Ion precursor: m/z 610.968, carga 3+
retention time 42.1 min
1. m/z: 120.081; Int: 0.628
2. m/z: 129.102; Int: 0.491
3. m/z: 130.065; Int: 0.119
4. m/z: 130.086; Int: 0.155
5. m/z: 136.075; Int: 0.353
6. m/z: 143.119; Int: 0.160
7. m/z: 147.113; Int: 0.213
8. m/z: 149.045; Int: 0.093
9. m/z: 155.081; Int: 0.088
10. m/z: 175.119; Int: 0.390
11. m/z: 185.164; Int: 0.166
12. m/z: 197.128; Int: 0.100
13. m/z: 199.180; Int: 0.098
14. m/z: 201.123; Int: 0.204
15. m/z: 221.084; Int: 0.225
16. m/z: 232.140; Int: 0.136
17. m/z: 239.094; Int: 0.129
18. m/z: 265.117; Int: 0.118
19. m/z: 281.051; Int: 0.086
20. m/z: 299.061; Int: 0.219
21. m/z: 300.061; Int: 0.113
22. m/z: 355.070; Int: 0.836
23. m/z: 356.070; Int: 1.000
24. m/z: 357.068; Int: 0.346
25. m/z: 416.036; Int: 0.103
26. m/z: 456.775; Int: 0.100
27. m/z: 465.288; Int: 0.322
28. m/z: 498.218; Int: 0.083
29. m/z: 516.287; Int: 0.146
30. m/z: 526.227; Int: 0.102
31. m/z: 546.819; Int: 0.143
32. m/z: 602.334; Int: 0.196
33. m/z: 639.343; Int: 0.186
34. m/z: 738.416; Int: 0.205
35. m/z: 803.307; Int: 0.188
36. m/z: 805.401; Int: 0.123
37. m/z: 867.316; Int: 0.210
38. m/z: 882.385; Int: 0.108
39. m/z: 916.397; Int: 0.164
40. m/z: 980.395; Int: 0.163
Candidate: DLKPANVLLDDDM(+15.99)EAR
P(correct): 90%
Next best: none in contention
Modifications: oxidation on M13 | Chemical formula: C76H127N21O29S | Explained intensity: 17% | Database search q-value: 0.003 | Neutral mass: 1829.882 Da | Order not fixed by the main ion series: D1-N6, D10-A15
What each peak is:
ion	m/z
y1	175.119
y7	867.316
b7	738.416
a2	201.123
b6	639.343
y8-CH4SO	916.397
y8	980.395

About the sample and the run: In terms of species, the sample is from Arabidopsis thaliana. Digestion of the proteins employed trypsin. Fragmentation was carried out by HCD, with Orbitrap Exploris 480 as the instrument.